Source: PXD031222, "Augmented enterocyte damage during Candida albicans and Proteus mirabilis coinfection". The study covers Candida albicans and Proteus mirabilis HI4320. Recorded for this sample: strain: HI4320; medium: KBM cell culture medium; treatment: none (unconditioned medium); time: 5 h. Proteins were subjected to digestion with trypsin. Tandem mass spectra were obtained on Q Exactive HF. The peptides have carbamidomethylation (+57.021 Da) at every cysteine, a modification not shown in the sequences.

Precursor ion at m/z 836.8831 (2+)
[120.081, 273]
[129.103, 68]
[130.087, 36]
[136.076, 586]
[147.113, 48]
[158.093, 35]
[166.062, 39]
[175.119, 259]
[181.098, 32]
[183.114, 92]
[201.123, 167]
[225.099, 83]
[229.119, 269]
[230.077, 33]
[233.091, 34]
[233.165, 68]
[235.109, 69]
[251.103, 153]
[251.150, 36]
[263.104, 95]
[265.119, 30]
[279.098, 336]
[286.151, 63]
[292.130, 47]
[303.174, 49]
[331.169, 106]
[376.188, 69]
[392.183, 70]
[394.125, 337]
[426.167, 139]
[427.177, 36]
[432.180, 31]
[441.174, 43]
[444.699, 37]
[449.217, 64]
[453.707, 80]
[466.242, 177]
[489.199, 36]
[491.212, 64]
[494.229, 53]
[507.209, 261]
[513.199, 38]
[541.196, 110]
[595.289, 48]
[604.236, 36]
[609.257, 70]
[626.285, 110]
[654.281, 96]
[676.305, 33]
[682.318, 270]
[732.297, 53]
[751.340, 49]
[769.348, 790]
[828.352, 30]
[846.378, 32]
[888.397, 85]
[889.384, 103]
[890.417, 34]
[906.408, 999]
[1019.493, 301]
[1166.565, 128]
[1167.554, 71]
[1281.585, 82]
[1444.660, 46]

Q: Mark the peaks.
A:
immonium F 120.081
immonium Y 136.076
y1-NH3 158.093
y1 175.119
a2 201.123
internal-HS 225.099
b2 229.119
internal-DF-CO 235.109
internal-DY-CO 251.103
internal-IH 251.150
internal-DF 263.104
internal-DY 279.098
y2-NH3 286.151
internal-YQ 292.130
internal-DFI 376.188
b3 392.183
internal-DYD 394.125
internal-YDF 426.167
internal-HSSE 441.174
y7-H2O++ 444.699
y3-NH3 449.217
y7++ 453.707
y3 466.242
b4-H2O 489.199
b4 507.209
internal-DYDF 541.196
y4 595.289
a5 626.285
b5 654.281
y5 682.318
y6-H2O 751.340
y6 769.348
y7-H2O 888.397
y7-NH3 889.384
y7 906.408
y8 1019.493
y9 1166.565
y10 1281.585
y11 1444.660

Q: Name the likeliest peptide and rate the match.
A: LDYDFIHSSEYQR
Certainty: 99%

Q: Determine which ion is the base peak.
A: m/z 906.408: y7, the last 7 residues (HSSEYQR), charge 1+.

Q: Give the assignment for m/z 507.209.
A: m/z 507.209 is identified as b4, representing the first 4 residues (LDYD), charge 1+.

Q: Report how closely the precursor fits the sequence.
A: Since the calculated m/z is 836.8837, the error works out to -0.7 ppm.